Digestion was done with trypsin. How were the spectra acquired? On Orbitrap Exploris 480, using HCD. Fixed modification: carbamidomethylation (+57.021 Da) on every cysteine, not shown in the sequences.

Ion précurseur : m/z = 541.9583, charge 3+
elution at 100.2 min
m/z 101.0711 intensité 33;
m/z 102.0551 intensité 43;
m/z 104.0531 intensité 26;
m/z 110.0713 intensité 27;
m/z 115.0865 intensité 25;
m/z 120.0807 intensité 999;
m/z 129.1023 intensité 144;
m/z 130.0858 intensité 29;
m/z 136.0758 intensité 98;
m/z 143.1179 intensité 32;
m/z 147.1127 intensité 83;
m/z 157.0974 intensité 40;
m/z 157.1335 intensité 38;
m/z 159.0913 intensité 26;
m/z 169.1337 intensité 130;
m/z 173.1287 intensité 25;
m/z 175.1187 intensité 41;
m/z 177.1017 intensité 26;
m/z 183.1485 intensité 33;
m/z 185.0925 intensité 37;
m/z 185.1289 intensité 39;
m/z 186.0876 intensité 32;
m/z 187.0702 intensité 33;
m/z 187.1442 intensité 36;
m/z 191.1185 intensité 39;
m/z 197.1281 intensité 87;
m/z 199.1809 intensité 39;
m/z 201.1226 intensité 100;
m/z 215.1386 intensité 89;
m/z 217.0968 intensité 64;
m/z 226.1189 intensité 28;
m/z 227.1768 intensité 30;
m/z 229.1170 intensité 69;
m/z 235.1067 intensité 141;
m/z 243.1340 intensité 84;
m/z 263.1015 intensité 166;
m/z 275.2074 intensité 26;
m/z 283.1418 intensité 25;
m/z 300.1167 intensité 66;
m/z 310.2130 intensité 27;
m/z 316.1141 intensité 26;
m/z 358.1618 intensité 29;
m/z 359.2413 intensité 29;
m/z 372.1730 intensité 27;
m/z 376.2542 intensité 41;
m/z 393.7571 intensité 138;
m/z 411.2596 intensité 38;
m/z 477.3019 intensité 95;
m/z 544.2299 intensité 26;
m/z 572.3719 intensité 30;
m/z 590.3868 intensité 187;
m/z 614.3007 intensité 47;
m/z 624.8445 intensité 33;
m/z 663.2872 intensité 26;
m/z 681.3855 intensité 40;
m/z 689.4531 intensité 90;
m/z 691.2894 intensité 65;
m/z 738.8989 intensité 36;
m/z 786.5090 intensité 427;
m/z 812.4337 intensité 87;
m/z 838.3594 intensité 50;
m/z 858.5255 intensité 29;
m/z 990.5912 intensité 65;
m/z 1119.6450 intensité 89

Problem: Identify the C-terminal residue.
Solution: Lysine, symbol K.

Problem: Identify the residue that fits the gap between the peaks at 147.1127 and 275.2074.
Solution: They sit 128.0947 apart, and that matches lysine (K) (residue mass 128.0950).

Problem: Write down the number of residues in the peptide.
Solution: Length: 14 residues.

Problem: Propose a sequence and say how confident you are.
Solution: FDLEEGFPVLTTKK
Confidence in the match: near certain

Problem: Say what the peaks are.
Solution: 147.1127 (y1) | 275.2074 (y2) | 376.2542 (y3) | 477.3019 (y4) | 590.3868 (y5) | 689.4531 (y6) | 786.5090 (y7) | 393.7571 (y7(2+)) | 990.5912 (y9) | 1119.6450 (y10) | 624.8445 (y11(2+)) | 681.3855 (y12(2+)) | 738.8989 (y13(2+)) | 263.1015 (b2) | 691.2894 (b6) | 838.3594 (b7) | 129.1023 (y1-18) | 130.0858 (y1-17) | 572.3719 (y5-18) | 235.1067 (a2) | 812.4337 (parent(2+)) | 169.1337 (internal PV-28) | 187.0702 (internal EG) | 187.1442 (internal LT-28) | 197.1281 (internal PV) | 201.1226 (internal DL-28) | 215.1386 (internal LT) | 229.1170 (internal DL) | 243.1340 (internal LE) | 310.2130 (internal PVL) | 316.1141 (internal EEG) | 358.1618 (internal DLE) | 372.1730 (internal LEE) | 411.2596 (internal PVLT) | 102.0551 (imm E) | 120.0807 (imm F)